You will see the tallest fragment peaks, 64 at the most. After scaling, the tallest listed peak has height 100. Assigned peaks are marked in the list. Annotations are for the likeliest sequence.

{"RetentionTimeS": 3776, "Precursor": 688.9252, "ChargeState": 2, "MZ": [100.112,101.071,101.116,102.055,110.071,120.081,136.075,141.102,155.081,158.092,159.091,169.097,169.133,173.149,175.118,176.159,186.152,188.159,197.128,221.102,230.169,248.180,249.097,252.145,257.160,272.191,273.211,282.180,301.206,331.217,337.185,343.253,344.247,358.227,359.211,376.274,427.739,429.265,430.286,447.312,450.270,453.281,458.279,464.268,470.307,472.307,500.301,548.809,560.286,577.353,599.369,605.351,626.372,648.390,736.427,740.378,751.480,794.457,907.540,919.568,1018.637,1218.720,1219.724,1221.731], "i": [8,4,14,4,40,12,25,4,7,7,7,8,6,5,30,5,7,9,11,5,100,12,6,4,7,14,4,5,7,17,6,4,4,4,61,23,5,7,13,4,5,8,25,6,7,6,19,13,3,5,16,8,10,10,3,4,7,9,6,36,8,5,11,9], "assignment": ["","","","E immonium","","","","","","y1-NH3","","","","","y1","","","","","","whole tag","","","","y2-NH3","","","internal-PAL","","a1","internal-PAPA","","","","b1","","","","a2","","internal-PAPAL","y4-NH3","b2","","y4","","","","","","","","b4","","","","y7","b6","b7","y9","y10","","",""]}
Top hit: [+229.1629]-EVPAPALPVVR - secure
Calculated monoisotopic mass: 1375.8390 Da
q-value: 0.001
Protein match: Ubiquitin carboxyl-terminal hydrolase 39 (Usp39, Q3TIX9)
Organism: Mus musculus
Neutral mass: 1375.836 Da

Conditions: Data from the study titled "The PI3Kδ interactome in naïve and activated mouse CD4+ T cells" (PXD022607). Source organism: Mus musculus. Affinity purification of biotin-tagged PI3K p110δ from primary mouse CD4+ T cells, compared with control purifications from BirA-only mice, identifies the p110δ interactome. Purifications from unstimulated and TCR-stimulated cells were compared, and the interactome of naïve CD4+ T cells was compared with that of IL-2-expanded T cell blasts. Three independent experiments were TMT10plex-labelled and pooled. Recorded for this sample: material: CD4+ T cell blasts; extract: streptavidin affinity purification; mixed: p110δ-AviTag vs control pull-down, unstimulated vs TCR-stimulated. Enzymatic digestion was performed using trypsin. Instrument: Q Exactive Plus; fragmentation: HCD.